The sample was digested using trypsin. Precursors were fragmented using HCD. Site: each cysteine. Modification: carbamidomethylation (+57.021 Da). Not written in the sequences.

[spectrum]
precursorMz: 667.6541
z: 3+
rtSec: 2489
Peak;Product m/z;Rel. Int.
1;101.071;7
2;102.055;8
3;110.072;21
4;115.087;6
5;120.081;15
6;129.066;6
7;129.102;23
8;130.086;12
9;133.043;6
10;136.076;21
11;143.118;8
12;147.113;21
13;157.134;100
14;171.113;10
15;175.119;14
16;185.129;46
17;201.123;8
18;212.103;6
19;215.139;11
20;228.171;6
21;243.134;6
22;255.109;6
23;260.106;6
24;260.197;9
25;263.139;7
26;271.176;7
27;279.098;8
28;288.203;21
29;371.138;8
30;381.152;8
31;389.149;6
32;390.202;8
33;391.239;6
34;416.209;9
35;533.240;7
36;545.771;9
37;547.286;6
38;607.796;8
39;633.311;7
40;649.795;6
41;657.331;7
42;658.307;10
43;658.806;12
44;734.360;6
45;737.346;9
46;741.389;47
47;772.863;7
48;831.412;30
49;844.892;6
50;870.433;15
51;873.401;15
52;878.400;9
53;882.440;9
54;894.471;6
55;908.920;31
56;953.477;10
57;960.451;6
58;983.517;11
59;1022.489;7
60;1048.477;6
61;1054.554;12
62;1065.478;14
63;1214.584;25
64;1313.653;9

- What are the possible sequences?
  AIAGGSACVCALEPRPEDK
Certainty: high
Lower-ranked matches: none in contention

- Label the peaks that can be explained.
  101.071 internal-AG-28 | 102.055 imm. E | 129.066 internal-AG | 129.102 y1-18 | 130.086 y1-17 | 133.043 imm. C(cam) | 147.113 y1 | 157.134 a2 | 185.129 b2 | 215.139 internal-LE-28 | 228.171 a3 | 243.134 internal-LE | 260.106 internal-CV | 607.796 y10^2 | 657.331 y11^2 | 737.346 y12^2 | 741.389 y6 | 772.863 y13^2 | 844.892 y15^2 | 870.433 y7 | 873.401 y16^2 | 908.920 y17^2 | 983.517 y8 | 1054.554 y9 | 1214.584 y10 | 1313.653 y11